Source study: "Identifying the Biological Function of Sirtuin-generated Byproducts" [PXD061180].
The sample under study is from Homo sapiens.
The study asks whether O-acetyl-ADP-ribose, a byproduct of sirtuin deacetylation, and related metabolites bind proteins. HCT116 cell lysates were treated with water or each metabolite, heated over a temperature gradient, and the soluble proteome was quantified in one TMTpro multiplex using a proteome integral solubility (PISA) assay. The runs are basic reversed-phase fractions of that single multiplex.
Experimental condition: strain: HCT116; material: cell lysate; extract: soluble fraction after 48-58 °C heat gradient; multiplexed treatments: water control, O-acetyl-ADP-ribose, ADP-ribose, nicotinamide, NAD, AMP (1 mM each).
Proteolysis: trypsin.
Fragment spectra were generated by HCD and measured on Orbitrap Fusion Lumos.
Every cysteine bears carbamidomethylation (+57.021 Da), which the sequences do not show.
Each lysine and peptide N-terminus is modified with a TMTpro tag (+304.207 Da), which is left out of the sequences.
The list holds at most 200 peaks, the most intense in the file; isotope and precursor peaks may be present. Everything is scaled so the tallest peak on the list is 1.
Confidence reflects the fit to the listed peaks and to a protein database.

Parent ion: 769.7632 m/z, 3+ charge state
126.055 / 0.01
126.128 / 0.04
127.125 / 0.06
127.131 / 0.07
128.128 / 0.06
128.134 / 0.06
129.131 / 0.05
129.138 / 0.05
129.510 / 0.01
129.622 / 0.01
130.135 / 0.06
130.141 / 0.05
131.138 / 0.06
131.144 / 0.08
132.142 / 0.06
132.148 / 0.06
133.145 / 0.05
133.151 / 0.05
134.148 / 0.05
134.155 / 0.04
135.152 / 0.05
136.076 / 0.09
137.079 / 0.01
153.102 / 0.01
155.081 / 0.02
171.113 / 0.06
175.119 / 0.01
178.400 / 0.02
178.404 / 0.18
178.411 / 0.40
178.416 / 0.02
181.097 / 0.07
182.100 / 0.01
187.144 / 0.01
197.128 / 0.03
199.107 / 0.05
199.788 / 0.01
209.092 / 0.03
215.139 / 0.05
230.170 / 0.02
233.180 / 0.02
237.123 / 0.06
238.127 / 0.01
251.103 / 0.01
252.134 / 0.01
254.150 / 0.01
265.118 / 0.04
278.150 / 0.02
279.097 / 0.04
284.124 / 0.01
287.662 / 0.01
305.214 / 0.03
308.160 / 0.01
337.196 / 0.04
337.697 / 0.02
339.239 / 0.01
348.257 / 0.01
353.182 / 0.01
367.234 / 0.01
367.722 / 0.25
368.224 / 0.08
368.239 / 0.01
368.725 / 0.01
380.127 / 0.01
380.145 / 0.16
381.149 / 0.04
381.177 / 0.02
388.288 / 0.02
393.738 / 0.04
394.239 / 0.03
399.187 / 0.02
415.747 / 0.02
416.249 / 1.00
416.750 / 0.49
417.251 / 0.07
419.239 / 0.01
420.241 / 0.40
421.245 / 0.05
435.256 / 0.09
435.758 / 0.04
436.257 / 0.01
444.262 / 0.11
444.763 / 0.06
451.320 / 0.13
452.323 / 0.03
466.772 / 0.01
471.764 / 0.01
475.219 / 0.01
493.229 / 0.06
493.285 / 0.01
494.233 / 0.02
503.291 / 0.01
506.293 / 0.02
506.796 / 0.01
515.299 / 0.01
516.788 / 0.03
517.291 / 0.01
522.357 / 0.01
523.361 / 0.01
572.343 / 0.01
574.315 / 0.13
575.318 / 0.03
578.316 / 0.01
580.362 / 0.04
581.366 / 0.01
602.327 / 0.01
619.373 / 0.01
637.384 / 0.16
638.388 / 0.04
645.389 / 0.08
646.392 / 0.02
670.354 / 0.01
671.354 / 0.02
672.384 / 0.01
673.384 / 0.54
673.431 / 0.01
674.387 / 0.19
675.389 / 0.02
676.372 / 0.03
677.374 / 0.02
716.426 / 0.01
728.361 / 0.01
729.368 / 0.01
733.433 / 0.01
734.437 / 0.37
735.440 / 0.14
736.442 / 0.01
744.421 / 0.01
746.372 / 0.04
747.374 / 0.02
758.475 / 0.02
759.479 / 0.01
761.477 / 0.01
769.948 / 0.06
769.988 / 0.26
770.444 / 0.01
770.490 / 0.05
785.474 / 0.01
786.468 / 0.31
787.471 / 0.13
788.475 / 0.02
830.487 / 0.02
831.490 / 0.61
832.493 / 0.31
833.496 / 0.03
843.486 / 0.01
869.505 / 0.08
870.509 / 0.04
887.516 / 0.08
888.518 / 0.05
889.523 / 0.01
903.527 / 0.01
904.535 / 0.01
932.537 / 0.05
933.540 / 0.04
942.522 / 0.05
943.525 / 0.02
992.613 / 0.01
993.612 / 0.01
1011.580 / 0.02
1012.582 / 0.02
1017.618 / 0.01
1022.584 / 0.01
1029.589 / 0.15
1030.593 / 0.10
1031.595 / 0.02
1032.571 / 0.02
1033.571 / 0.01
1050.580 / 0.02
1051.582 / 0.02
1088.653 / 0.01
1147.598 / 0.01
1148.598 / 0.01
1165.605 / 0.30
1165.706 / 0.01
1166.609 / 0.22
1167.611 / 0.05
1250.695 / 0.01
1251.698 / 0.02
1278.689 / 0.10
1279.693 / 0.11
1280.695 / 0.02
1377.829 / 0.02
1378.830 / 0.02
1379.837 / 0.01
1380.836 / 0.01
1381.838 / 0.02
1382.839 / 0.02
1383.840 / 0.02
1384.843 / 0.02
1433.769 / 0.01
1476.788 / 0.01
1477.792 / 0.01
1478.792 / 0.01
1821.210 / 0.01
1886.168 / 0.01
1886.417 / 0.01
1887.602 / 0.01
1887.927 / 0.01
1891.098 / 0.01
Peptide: DPGVITYDLPTPPGEK
Conf.: confident
Backbone bonds with an ion: 14 of 15
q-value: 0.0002
Protein match: Valine--tRNA ligase (VARS1, P26640)
Taxon: Homo sapiens
Order not fixed by the main ion series: P2-G3
Fragment annotation: 126.128 reporter ion, 127.125 reporter ion, 127.131 reporter ion, 128.128 reporter ion, 128.134 reporter ion, 129.131 reporter ion, 129.138 reporter ion, 130.135 reporter ion, 130.141 reporter ion, 131.138 reporter ion, 131.144 reporter ion, 132.142 reporter ion, 132.148 reporter ion, 133.145 reporter ion, 133.151 reporter ion, 134.148 reporter ion, 134.155 reporter ion, 135.152 reporter ion, 136.076 immonium Y, 137.079 immonium Y isotope, 155.081 internal-PG, 171.113 internal-PT-CO, 181.097 internal-PT-H2O, 182.100 internal-PT-H2O isotope, 187.144 internal-IT-CO, 197.128 internal-IT-H2O, 199.107 internal-PT, 215.139 internal-IT, 237.123 internal-TY-CO, 238.127 internal-TY-CO isotope, 251.103 internal-YD-CO, 252.134 internal-PPG, 254.150 internal-PGV, 265.118 internal-TY, 279.097 internal-YD, 284.124 internal-PGE, 305.214 tag ion, 353.182 internal-TPPG, 367.234 internal-PGVI, 367.722 y4++, 368.224 y4++ isotope, 368.239 internal-PGVI isotope, 368.725 y4++ 2nd isotope, 380.145 internal-TYD, 381.149 internal-TYD isotope, 381.177 internal-PPGE, 416.249 y5++, 416.750 y5++ isotope, 417.251 y5++ 2nd isotope, 420.241 b1, 421.245 b1 isotope, 451.320 y1, 452.323 y1 isotope, 466.772 y6++, 493.229 internal-ITYD, 494.233 internal-ITYD isotope, 506.293 y7-H2O++, 506.796 y7-H2O++ isotope, 515.299 y7++, 574.315 b3, 575.318 b3 isotope, 580.362 y2, 581.366 y2 isotope, 619.373 y3-H2O, 637.384 y3, 638.388 y3 isotope, 645.389 a4, 646.392 a4 isotope, 673.384 b4, 674.387 b4 isotope, 675.389 b4 2nd isotope, 716.426 y4-H2O, 734.437 y4, 735.440 y4 isotope, 736.442 y4 2nd isotope, 758.475 a5, 759.479 a5 isotope, 786.468 b5, 787.471 b5 isotope, 788.475 b5 2nd isotope, 831.490 y5, 832.493 y5 isotope, 833.496 y5 2nd isotope, 869.505 b6-H2O, 870.509 b6-H2O isotope, 887.516 b6, 888.518 b6 isotope, 889.523 b6 2nd isotope, 932.537 y6, 933.540 y6 isotope, 1011.580 y7-H2O, 1012.582 y7-H2O isotope, 1022.584 a7, 1029.589 y7, 1030.593 y7 isotope, 1031.595 y7 2nd isotope, 1032.571 b7-H2O, 1033.571 b7-H2O isotope, 1050.580 b7, 1051.582 b7 isotope, 1147.598 b8-H2O, 1148.598 b8-H2O isotope, 1165.605 b8, 1166.609 b8 isotope, 1167.611 b8 2nd isotope, 1250.695 a9, 1278.689 b9, 1279.693 b9 isotope, 1280.695 b9 2nd isotope, 1476.788 b11, 1477.792 b11 isotope, 1478.792 b11 2nd isotope